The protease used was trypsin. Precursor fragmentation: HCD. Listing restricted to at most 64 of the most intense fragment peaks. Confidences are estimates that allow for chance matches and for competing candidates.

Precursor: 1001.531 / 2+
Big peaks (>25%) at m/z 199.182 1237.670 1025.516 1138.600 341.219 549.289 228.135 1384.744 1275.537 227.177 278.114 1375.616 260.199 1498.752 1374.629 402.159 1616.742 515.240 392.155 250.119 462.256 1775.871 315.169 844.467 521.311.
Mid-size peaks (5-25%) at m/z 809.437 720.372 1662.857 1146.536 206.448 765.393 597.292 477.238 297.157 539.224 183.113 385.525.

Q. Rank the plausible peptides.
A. LINYNFVISEFLSSDLK
Assignment confidence: confident
Alternative assignments: -

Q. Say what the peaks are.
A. 260.199: y2+, 462.256: y4+, 549.289: y5+, 809.437: y7+, 1025.516: y9+, 1138.600: y10+, 1237.670: y11+, 1384.744: y12+, 1775.871: y15+, 227.177: b2+, 341.219: b3+, 765.393: b6+, 199.182: a2+, 228.135: internal IN, 250.119: internal NY-CO, 278.114: internal NY, 392.155: internal NYN, 477.238: internal ISEF, 539.224: internal NYNF

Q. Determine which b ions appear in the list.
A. b2, b3 and b6.

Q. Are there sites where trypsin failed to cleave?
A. Missed cleavages: none.

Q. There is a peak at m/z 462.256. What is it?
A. m/z 462.256 corresponds to y4+, i.e. the last 4 residues (SDLK), charge 1+.

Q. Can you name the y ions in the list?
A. y2, y4, y5, y7, y9, y10, y11, y12 and y15.